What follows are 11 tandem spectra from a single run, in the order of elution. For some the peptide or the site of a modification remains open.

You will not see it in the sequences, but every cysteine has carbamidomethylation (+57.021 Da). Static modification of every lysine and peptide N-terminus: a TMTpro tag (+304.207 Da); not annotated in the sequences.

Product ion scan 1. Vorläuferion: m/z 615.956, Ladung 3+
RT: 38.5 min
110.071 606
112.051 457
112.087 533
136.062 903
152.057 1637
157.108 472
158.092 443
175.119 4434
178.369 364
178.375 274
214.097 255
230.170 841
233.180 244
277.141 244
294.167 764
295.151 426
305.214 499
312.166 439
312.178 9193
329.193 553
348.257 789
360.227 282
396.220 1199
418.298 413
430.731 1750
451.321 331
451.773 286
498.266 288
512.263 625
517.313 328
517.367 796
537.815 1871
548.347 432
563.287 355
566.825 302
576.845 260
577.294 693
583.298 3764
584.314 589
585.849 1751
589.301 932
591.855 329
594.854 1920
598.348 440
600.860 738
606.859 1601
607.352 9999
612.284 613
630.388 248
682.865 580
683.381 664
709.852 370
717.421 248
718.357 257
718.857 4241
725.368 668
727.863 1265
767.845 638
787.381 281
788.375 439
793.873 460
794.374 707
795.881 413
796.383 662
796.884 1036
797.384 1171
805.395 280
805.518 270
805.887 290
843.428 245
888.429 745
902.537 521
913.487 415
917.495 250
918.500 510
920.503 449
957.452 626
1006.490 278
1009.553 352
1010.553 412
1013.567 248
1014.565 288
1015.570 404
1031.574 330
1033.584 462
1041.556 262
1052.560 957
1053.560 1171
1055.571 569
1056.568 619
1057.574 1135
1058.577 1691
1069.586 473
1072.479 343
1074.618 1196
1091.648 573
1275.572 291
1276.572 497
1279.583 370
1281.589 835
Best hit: NTRDS[Phospho]YLGQDHR, 99%
Calculated mass: 1844.8491 Da | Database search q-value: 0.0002
Labelled peaks:
| m/z | ion |
|---|---|
| 175.12 | y(1) |
| 312.18 | y(2) |
| 612.28 | y(5) |
| 725.37 | y(6) |
| 888.43 | y(7) |
| 396.22 | b(4)^2 |
| 767.85 | b(10)^2 |
| 157.11 | y(1)-18 |
| 158.09 | y(1)-17 |
| 294.17 | y(2)-18 |
| 295.15 | y(2)-17 |
| 957.45 | y(8)-98 |
| 1072.48 | y(9)-98 |
| 430.73 | b(5)-98^2 |
| 512.26 | b(6)-98^2 |
| 718.86 | b(10)-98^2 |
| 787.38 | b(11)-98^2 |
| 583.30 | precursor-98^3 |
| 110.07 | imm. H |
| 112.09 | imm. R-17 |
| 305.21 | intact tag |

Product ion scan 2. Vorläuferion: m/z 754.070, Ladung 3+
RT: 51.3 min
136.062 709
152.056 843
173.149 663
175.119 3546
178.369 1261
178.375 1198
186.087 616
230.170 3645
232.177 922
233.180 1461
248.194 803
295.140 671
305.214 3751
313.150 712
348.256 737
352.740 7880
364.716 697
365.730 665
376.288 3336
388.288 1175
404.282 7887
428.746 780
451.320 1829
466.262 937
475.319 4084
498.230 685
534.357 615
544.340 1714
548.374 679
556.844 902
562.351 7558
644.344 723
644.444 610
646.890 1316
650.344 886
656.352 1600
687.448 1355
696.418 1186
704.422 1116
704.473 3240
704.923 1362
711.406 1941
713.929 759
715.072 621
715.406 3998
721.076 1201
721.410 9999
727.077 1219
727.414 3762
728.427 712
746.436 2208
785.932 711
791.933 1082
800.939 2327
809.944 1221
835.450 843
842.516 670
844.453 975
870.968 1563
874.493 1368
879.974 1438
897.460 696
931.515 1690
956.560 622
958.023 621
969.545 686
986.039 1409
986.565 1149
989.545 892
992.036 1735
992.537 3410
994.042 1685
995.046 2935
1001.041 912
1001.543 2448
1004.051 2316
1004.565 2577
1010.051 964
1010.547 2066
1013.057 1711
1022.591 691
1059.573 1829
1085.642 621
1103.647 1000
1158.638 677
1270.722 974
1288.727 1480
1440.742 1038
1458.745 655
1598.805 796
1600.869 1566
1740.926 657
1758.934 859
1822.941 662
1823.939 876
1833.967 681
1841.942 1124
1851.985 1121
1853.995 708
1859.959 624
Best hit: VASPSQGQVGSSS[Phospho]PKR, 75% / VASPSQGQVGSS[Phospho]SPKR, 15% / VASPSQGQVGS[Phospho]SSPKR, 10%
The doubt is over which residue is modified.
Labelled peaks (top candidate):
| m/z | ion |
|---|---|
| 175.12 | y(1) |
| 704.47 | y(3) |
| 352.74 | y(3)^2 |
| 404.28 | b(1) |
| 475.32 | b(2) |
| 562.35 | b(3) |
| 746.44 | b(5) |
| 874.49 | b(6) |
| 931.52 | b(7) |
| 1059.57 | b(8) |
| 1158.64 | b(9) |
| 687.45 | y(3)-17 |
| 1103.65 | y(8)-98 |
| 1288.73 | y(10)-98 |
| 1600.87 | y(13)-98 |
| 800.94 | y(13)-98^2 |
| 844.45 | y(14)-98^2 |
| 1758.93 | y(15)-98 |
| 879.97 | y(15)-98^2 |
| 544.34 | b(3)-18 |
| 728.43 | b(5)-18 |
| 1458.75 | b(13)-98 |
| 376.29 | a(1) |
| 534.36 | a(3) |
| 721.41 | precursor-98^3 |
| 186.09 | internal-QG |
| 295.14 | internal-PSQ-18 |
| 313.15 | internal-PSQ |
| 498.23 | internal-PSQGQ |
| 305.21 | intact tag |

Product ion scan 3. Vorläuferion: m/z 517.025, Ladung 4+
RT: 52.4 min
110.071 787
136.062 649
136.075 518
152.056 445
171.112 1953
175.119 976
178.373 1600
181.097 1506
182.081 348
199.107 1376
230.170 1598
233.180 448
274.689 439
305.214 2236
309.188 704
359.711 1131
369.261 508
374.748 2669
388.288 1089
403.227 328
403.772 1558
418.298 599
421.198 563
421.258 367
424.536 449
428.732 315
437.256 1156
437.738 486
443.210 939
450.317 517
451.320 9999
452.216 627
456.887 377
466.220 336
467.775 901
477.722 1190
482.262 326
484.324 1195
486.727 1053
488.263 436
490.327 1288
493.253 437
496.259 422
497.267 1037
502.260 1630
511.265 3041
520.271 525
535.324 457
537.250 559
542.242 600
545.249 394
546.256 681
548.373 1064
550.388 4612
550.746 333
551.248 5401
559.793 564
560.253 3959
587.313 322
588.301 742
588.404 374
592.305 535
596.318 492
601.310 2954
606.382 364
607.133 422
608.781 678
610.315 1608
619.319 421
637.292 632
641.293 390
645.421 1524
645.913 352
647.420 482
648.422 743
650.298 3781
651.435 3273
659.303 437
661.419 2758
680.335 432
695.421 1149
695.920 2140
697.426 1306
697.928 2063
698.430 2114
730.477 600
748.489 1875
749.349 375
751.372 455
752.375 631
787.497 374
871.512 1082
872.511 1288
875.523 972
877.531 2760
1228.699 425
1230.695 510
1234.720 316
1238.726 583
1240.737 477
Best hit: RSS[Phospho]TSSEPTPTVK, 65% / RS[Phospho]STSSEPTPTVK, 30%
The doubt is over which residue is modified.
Labelled peaks (top candidate):
| m/z | ion |
|---|---|
| 451.32 | y(1) |
| 550.39 | y(2) |
| 651.44 | y(3) |
| 748.49 | y(4) |
| 374.75 | y(4)^2 |
| 452.22 | b(5)^2 |
| 560.25 | b(7)^2 |
| 608.78 | b(8)^2 |
| 659.30 | b(9)^2 |
| 730.48 | y(4)-18 |
| 309.19 | b(3)-98^2 |
| 359.71 | b(4)-98^2 |
| 403.23 | b(5)-98^2 |
| 443.21 | b(5)-18^2 |
| 486.73 | b(6)-18^2 |
| 511.27 | b(7)-98^2 |
| 551.25 | b(7)-18^2 |
| 559.79 | b(8)-98^2 |
| 610.32 | b(9)-98^2 |
| 650.30 | b(9)-18^2 |
| 749.35 | b(11)-18^2 |
| 171.11 | internal-PT-28 |
| 181.10 | internal-PT-18 |
| 199.11 | internal-PT |
| 305.21 | intact tag |

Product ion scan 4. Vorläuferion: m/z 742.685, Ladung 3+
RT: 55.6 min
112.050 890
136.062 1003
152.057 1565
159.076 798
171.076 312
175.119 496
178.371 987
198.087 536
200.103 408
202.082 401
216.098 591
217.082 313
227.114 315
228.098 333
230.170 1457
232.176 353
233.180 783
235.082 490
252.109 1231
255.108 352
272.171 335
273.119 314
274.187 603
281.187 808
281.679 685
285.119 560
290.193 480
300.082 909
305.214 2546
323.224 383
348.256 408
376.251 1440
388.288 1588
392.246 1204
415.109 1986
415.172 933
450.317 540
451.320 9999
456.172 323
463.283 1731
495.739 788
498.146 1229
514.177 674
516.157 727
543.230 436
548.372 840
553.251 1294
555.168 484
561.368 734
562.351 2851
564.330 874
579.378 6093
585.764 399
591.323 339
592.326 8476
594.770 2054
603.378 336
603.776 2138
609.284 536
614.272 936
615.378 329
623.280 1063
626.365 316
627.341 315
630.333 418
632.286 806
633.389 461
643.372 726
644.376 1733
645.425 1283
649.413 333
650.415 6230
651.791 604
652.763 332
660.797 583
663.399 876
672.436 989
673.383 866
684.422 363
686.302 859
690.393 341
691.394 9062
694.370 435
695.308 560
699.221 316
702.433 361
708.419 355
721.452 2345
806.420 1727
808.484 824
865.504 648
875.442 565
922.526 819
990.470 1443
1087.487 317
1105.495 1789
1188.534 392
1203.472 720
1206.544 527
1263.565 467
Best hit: SAEVDS[Phospho]DDTGGSAAQK, 99%
Calculated mass: 2225.0346 Da | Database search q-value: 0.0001
Labelled peaks:
| m/z | ion |
|---|---|
| 451.32 | y(1) |
| 579.38 | y(2) |
| 290.19 | y(2)^2 |
| 650.42 | y(3) |
| 721.45 | y(4) |
| 808.48 | y(5) |
| 865.50 | y(6) |
| 922.53 | y(7) |
| 392.25 | b(1) |
| 463.28 | b(2) |
| 592.33 | b(3) |
| 691.39 | b(4) |
| 806.42 | b(5) |
| 1203.47 | b(8) |
| 561.37 | y(2)-18 |
| 562.35 | y(2)-17 |
| 281.68 | y(2)-17^2 |
| 633.39 | y(3)-17 |
| 673.38 | b(4)-18 |
| 875.44 | b(6)-98 |
| 990.47 | b(7)-98 |
| 1105.50 | b(8)-98 |
| 1206.54 | b(9)-98 |
| 1263.57 | b(10)-98 |
| 564.33 | a(3) |
| 663.40 | a(4) |
| 159.08 | internal-TG |
| 198.09 | internal-TGG-18 |
| 200.10 | internal-AQ |
| 202.08 | internal-GGS |
| 216.10 | internal-TGG |
| 217.08 | internal-DT |
| 273.12 | internal-GGSA |
| 305.21 | intact tag |

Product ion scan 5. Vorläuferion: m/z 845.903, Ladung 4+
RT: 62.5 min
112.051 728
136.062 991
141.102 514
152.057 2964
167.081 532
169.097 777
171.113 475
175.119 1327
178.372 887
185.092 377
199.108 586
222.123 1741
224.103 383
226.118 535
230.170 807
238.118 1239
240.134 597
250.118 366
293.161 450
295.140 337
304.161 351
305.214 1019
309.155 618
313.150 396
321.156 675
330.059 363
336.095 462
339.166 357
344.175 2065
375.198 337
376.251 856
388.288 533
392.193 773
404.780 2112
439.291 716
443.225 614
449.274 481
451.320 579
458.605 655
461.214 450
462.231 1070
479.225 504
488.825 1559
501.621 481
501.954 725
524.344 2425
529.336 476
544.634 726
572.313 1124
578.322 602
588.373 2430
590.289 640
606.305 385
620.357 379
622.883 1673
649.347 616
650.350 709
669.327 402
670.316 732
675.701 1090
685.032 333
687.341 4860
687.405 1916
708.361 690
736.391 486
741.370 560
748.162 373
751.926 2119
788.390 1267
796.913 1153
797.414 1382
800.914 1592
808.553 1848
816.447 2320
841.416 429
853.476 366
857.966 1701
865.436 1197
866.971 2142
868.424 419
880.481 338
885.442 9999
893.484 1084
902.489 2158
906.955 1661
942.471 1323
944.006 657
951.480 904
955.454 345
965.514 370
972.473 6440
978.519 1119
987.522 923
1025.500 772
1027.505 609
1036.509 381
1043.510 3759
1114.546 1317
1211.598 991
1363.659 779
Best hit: AKPAAQS[Phospho]EEETATS[Phospho]PAASPTPQSAER, 85% / AKPAAQS[Phospho]EEETAT[Phospho]SPAASPTPQSAER, 10%
The doubt is over which residue is modified.
Calculated mass: 3379.5831 Da
Labelled peaks (top candidate):
| m/z | ion |
|---|---|
| 175.12 | y(1) |
| 304.16 | y(2) |
| 375.20 | y(3) |
| 462.23 | y(4) |
| 590.29 | y(5) |
| 687.34 | y(6) |
| 344.18 | y(6)^2 |
| 788.39 | y(7) |
| 885.44 | y(8) |
| 443.23 | y(8)^2 |
| 972.47 | y(9) |
| 1043.51 | y(10) |
| 1114.55 | y(11) |
| 1211.60 | y(12) |
| 606.31 | y(12)^2 |
| 376.25 | b(1) |
| 808.55 | b(2) |
| 404.78 | b(2)^2 |
| 488.83 | b(4)^2 |
| 524.34 | b(5)^2 |
| 588.37 | b(6)^2 |
| 736.39 | b(8)^2 |
| 800.91 | b(9)^2 |
| 865.44 | b(10)^2 |
| 951.48 | b(12)^2 |
| 669.33 | y(6)-18 |
| 670.32 | y(6)-17 |
| 868.42 | y(8)-17 |
| 955.45 | y(9)-17 |
| 1025.50 | y(10)-18 |
| 622.88 | b(7)-98^2 |
| 687.41 | b(8)-98^2 |
| 751.93 | b(9)-98^2 |
| 816.45 | b(10)-98^2 |
| 866.97 | b(11)-98^2 |
| 906.96 | b(11)-18^2 |
| 902.49 | b(12)-98^2 |
| 942.47 | b(12)-18^2 |
| 1036.51 | b(14)-98^2 |
| 141.10 | internal-PA-28 |
| 167.08 | internal-SP-18 |
| 169.10 | internal-PA |
| 171.11 | internal-PT-28 |
| 185.09 | internal-SP |
| 199.11 | internal-PT |
| 226.12 | internal-PQ |
| 240.13 | internal-PAA |
| 295.14 | internal-PQS-18 |
| 313.15 | internal-PQS |
| 336.10 | internal-S[Phospho]PA |
| 305.21 | intact tag |

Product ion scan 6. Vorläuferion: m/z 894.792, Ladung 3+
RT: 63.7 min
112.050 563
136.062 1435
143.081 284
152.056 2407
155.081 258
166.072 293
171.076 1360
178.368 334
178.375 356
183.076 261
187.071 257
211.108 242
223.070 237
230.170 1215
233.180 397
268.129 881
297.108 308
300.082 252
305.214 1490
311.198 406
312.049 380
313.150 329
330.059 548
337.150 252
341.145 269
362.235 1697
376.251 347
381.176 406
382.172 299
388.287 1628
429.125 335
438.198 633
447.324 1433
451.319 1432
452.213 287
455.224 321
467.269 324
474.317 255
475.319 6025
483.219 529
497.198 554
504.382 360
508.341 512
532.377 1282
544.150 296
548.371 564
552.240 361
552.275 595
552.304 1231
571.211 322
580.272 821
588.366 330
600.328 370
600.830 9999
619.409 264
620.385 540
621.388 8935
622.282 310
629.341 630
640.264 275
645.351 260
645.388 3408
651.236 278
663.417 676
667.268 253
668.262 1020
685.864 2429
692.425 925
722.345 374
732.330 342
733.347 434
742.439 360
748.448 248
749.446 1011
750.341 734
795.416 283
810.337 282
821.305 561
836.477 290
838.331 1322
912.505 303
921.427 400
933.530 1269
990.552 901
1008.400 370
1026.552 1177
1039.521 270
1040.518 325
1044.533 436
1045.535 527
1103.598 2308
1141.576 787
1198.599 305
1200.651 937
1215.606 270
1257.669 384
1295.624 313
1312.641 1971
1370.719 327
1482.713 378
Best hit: M[Oxidation]DSSNLAICIGPNMLT[Phospho]LK, 80%
Labelled peaks:
| m/z | ion |
|---|---|
| 451.32 | y(1) |
| 1103.60 | y(6) |
| 552.30 | y(6)^2 |
| 1200.65 | y(7) |
| 600.83 | y(7)^2 |
| 1257.67 | y(8) |
| 629.34 | y(8)^2 |
| 1039.52 | b(7) |
| 1312.64 | b(9) |
| 1482.71 | b(11) |
| 1295.62 | b(9)-17 |
| 1040.52 | b(7) M+1 |

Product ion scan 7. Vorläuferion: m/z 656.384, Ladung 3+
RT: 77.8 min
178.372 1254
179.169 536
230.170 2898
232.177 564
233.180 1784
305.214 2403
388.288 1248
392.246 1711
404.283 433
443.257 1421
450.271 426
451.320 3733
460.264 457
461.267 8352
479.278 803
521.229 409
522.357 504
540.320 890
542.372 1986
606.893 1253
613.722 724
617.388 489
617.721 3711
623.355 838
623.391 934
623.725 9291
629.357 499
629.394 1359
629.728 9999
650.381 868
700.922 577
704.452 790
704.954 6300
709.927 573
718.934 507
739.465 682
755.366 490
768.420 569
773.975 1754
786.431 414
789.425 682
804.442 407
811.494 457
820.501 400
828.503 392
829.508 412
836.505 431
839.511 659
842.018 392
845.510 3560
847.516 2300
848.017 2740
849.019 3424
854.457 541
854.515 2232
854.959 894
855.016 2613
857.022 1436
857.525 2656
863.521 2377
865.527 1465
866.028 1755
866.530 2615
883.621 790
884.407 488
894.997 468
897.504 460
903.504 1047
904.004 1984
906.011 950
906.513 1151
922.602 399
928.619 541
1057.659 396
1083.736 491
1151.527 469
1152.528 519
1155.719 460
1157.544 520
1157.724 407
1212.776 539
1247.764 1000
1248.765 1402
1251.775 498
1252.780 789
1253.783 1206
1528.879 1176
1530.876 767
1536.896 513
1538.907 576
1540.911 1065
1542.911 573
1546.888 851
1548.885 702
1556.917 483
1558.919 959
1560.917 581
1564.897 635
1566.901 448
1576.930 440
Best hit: SS[Phospho]PVESLKK, 99%
Calculated mass: 1966.1322 Da | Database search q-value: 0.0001
Labelled peaks:
| m/z | ion |
|---|---|
| 451.32 | y(1) |
| 883.62 | y(2) |
| 1083.74 | y(4) |
| 542.37 | y(4)^2 |
| 1212.78 | y(5) |
| 606.89 | y(5)^2 |
| 704.95 | y(7)^2 |
| 392.25 | b(1) |
| 755.37 | b(4) |
| 884.41 | b(5) |
| 739.47 | y(8)-98^2 |
| 461.27 | b(2)-98 |
| 786.43 | b(5)-98 |
| 709.93 | b(8)-98^2 |
| 623.73 | precursor-98^3 |
| 650.38 | precursor-18^3 |
| 305.21 | intact tag |

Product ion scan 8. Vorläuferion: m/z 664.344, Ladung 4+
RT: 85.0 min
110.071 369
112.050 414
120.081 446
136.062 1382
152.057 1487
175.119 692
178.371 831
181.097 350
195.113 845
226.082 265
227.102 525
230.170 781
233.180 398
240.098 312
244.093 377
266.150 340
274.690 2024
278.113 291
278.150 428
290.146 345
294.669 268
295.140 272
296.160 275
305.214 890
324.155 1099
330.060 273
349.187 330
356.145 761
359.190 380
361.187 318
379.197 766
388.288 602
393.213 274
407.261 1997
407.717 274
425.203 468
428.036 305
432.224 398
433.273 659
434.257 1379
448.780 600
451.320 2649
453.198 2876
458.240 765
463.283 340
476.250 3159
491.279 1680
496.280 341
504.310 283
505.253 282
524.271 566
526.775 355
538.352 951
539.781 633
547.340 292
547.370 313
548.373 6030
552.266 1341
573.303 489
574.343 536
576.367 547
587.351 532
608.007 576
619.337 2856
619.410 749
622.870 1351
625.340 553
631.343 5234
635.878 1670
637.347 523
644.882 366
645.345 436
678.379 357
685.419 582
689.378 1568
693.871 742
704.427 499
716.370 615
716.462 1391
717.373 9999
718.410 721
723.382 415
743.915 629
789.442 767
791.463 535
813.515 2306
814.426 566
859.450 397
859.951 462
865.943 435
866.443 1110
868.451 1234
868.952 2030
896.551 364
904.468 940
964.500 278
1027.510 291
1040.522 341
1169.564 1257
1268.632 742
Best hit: EGPEPPEEVPPPTT[Phospho]PPAPK, 98%
Calculated mass: 2653.3537 Da
Labelled peaks:
| m/z | ion |
|---|---|
| 451.32 | y(1) |
| 548.37 | y(2) |
| 274.69 | y(2)^2 |
| 619.41 | y(3) |
| 716.46 | y(4) |
| 813.52 | y(5) |
| 407.26 | y(5)^2 |
| 645.35 | y(9)^2 |
| 693.87 | y(10)^2 |
| 434.26 | b(1) |
| 491.28 | b(2) |
| 717.37 | b(4) |
| 814.43 | b(5) |
| 1040.52 | b(7) |
| 1169.56 | b(8) |
| 1268.63 | b(9) |
| 896.55 | y(6)-98 |
| 448.78 | y(6)-98^2 |
| 539.78 | y(7)-17^2 |
| 644.88 | y(10)-98^2 |
| 463.28 | a(2) |
| 689.38 | a(4) |
| 266.15 | internal-PPA |
| 278.15 | internal-PPT-18 |
| 296.16 | internal-PPT |
| 324.16 | internal-PEP |
| 356.15 | internal-PEE |
| 393.21 | internal-PPPT |
| 453.20 | internal-EPPE |
| 552.27 | internal-PPEEV |
| 305.21 | intact tag |

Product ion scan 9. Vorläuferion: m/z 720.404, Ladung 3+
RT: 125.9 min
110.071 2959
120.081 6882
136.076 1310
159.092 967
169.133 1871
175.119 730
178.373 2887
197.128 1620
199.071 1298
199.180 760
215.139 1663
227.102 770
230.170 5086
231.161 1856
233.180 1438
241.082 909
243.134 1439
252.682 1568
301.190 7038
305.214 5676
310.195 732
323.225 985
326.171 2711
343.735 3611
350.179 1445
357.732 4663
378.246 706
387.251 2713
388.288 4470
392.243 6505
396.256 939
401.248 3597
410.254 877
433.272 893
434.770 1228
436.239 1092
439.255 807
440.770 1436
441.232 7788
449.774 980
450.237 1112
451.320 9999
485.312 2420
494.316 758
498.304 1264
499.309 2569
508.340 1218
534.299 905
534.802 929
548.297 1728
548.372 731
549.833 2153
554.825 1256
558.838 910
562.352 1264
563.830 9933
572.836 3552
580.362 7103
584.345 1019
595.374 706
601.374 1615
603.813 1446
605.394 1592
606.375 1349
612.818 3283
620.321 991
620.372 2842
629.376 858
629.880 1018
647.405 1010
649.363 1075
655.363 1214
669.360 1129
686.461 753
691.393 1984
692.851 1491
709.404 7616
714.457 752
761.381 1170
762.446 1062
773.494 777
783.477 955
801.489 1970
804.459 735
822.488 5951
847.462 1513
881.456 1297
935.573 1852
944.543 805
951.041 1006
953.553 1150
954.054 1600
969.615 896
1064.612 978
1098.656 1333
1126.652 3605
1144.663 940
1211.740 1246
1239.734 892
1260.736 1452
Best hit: RAS[Phospho]LSPVEILEEK, 99%
Calculated mass: 2158.1896 Da
Labelled peaks:
| m/z | ion |
|---|---|
| 451.32 | y(1) |
| 580.36 | y(2) |
| 709.40 | y(3) |
| 822.49 | y(4) |
| 935.57 | y(5) |
| 1064.61 | y(6) |
| 1260.74 | y(8) |
| 231.16 | b(1)^2 |
| 350.18 | b(3)^2 |
| 450.24 | b(5)^2 |
| 548.30 | b(7)^2 |
| 612.82 | b(8)^2 |
| 669.36 | b(9)^2 |
| 562.35 | y(2)-18 |
| 691.39 | y(3)-18 |
| 601.37 | b(3)-98 |
| 301.19 | b(3)-98^2 |
| 714.46 | b(4)-98 |
| 357.73 | b(4)-98^2 |
| 801.49 | b(5)-98 |
| 881.46 | b(5)-18 |
| 401.25 | b(5)-98^2 |
| 441.23 | b(5)-18^2 |
| 449.77 | b(6)-98^2 |
| 499.31 | b(7)-98^2 |
| 1126.65 | b(8)-98 |
| 563.83 | b(8)-98^2 |
| 603.81 | b(8)-18^2 |
| 1239.73 | b(9)-98 |
| 620.37 | b(9)-98^2 |
| 169.13 | internal-PV-28 |
| 197.13 | internal-PV |
| 215.14 | internal-EI-28 |
| 243.13 | internal-EI |
| 326.17 | internal-PVE |
| 439.26 | internal-PVEI |
| 305.21 | intact tag |

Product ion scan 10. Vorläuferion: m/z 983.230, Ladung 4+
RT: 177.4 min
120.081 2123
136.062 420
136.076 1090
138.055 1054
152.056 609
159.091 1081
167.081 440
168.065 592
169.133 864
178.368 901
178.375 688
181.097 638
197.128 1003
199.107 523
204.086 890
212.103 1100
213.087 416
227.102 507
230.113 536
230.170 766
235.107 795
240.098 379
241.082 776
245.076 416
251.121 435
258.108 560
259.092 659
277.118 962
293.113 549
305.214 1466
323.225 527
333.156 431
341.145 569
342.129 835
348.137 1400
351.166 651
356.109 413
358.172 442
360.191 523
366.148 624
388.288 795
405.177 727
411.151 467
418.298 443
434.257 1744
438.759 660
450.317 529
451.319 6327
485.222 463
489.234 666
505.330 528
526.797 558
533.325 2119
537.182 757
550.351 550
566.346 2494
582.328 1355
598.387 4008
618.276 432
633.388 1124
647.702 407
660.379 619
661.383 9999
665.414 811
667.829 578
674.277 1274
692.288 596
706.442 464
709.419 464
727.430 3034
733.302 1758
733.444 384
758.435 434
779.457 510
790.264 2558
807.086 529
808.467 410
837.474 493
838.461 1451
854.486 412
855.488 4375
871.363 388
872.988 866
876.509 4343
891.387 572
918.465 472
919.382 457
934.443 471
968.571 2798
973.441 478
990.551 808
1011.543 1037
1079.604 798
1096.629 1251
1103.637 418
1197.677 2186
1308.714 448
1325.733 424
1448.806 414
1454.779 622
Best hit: EVQPPSS[Phospho]PEDIPVYEEDWPTFLNPNVDK, 80% / EVQPPS[Phospho]SPEDIPVYEEDWPTFLNPNVDK, 15%
The doubt is over which residue is modified.
Labelled peaks (top candidate):
| m/z | ion |
|---|---|
| 451.32 | y(1) |
| 566.35 | y(2) |
| 665.41 | y(3) |
| 779.46 | y(4) |
| 876.51 | y(5) |
| 438.76 | y(5)^2 |
| 990.55 | y(6) |
| 1103.64 | y(7) |
| 1448.81 | y(10) |
| 434.26 | b(1) |
| 533.33 | b(2) |
| 661.38 | b(3) |
| 758.44 | b(4) |
| 855.49 | b(5) |
| 837.47 | b(5)-18 |
| 838.46 | b(5)-17 |
| 1011.54 | b(7)-98 |
| 505.33 | a(2) |
| 633.39 | a(3) |
| 169.13 | internal-PV-28 |
| 181.10 | internal-PT-18 |
| 197.13 | internal-PV |
| 199.11 | internal-PT |
| 212.10 | internal-NP |
| 227.10 | internal-PE |
| 241.08 | internal-EE-18 |
| 245.08 | internal-ED |
| 259.09 | internal-EE |
| 293.11 | internal-YE |
| 342.13 | internal-PED |
| 360.19 | internal-PVY |
| 489.23 | internal-PVYE |
| 537.18 | internal-YEED |
| 618.28 | internal-PVYEE |
| 733.30 | internal-PVYEED |
| 120.08 | imm. F |
| 136.08 | imm. Y |
| 159.09 | imm. W |
| 305.21 | intact tag |

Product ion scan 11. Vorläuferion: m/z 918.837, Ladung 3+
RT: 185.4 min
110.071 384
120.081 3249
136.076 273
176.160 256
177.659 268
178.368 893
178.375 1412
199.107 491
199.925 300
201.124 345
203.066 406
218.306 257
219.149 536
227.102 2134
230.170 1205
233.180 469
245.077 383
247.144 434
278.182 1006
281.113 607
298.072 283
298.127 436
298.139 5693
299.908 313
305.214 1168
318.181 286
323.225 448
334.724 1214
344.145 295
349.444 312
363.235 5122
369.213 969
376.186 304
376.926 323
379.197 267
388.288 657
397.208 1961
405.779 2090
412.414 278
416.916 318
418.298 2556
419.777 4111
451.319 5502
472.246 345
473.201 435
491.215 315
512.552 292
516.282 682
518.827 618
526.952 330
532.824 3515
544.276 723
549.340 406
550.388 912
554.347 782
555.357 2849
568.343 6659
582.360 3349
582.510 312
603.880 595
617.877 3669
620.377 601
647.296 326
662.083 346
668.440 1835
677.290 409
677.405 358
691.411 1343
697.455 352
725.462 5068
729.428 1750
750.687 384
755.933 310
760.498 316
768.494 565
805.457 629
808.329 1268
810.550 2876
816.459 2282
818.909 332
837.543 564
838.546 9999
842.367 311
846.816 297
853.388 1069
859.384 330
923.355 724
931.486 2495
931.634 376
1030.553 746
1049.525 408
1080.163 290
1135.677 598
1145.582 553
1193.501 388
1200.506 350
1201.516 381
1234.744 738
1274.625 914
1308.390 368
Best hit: LHLGIPEAVFVEDVDSFMK, 99%
Calculated mass: 2753.4959 Da | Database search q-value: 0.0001
Labelled peaks:
| m/z | ion |
|---|---|
| 451.32 | y(1) |
| 582.36 | y(2) |
| 729.43 | y(3) |
| 816.46 | y(4) |
| 931.49 | y(5) |
| 1030.55 | y(6) |
| 1145.58 | y(7) |
| 1274.63 | y(8) |
| 418.30 | b(1) |
| 555.36 | b(2) |
| 278.18 | b(2)^2 |
| 668.44 | b(3) |
| 334.72 | b(3)^2 |
| 725.46 | b(4) |
| 363.24 | b(4)^2 |
| 838.55 | b(5) |
| 419.78 | b(5)^2 |
| 532.82 | b(7)^2 |
| 1135.68 | b(8) |
| 568.34 | b(8)^2 |
| 1234.74 | b(9) |
| 617.88 | b(9)^2 |
| 691.41 | b(10)^2 |
| 810.55 | a(5) |
| 199.11 | internal-PE-28 |
| 203.07 | internal-DS |
| 219.15 | internal-VF-28 |
| 227.10 | internal-PE |
| 245.08 | internal-ED |
| 247.14 | internal-VF |
| 298.14 | internal-PEA |
| 318.18 | internal-AVF |
| 344.15 | internal-VED |
| 376.19 | internal-FVE |
| 397.21 | internal-GIPE |
| 491.22 | internal-FVED |
| 544.28 | internal-PEAVF |
| 110.07 | imm. H |
| 120.08 | imm. F |
| 305.21 | intact tag |

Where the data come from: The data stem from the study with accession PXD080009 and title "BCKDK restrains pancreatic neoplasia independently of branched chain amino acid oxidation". The material is from Mus musculus. Pancreas ground under liquid nitrogen, lysed with SDC, S-trap tryptic digestion, TMTpro 16-plex labelling, Fe-NTA phosphopeptide enrichment, nanoLC Orbitrap Fusion Lumos with FAIMS, DDA hrMS2. Sample details: material: pancreas tissue; extract: phosphopeptide enrichment (Fe-NTA). Enzymatic digestion was performed using trypsin. MS/MS on Orbitrap Fusion Lumos, fragmentation by HCD.